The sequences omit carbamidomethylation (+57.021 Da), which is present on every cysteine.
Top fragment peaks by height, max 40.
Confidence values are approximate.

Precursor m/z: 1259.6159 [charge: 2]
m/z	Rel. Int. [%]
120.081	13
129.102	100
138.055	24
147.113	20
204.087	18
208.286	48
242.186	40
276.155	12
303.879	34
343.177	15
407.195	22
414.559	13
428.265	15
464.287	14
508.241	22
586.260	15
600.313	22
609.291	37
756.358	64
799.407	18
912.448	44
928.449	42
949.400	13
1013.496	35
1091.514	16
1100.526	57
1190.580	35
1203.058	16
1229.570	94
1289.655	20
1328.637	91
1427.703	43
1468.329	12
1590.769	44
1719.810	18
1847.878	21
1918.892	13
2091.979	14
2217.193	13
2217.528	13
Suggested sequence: IKWGDAGAEYVVESTGVFTTMEK
Probability correct: 99%
Modifications: none; Chemical formula: C113H172N26O37S; Calculated mass: 2517.2097 Da; Explained intensity: 80%; Backbone bonds with an ion: 19 of 22; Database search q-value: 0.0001; Protein match: Glyceraldehyde-3-phosphate dehydrogenase (GAPDH, P04406); Measured neutral mass: 2517.217 Da
Fragment matches:
y1 +K: 147.113
y2 +E: 276.155
y3 +M: 407.195
y4 +T: 508.241
y5 +T: 609.291
y6 +F: 756.358
y8 +GV: 912.448
y9 +T: 1013.496
y10 +S: 1100.526
y11 +E: 1229.570
y12 +V: 1328.637
y13 +V: 1427.703
y14 +Y: 1590.769
y15 +E: 1719.810
y17 +GA: 1847.878
y18 +A: 1918.892
y22++: 1203.058
b2 +IK: 242.186
b3 +W: 428.265
b5 +GD: 600.313
b8 +AGA: 799.407
b9 +E: 928.449
b10 +Y: 1091.514
b11 +V: 1190.580
b12 +V: 1289.655
y1-H2O: 129.102
F immonium: 120.081

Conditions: Sample source (organism): Homo sapiens. Digest: trypsin. Peptides were fragmented with HCD and the spectra were recorded on Q Exactive.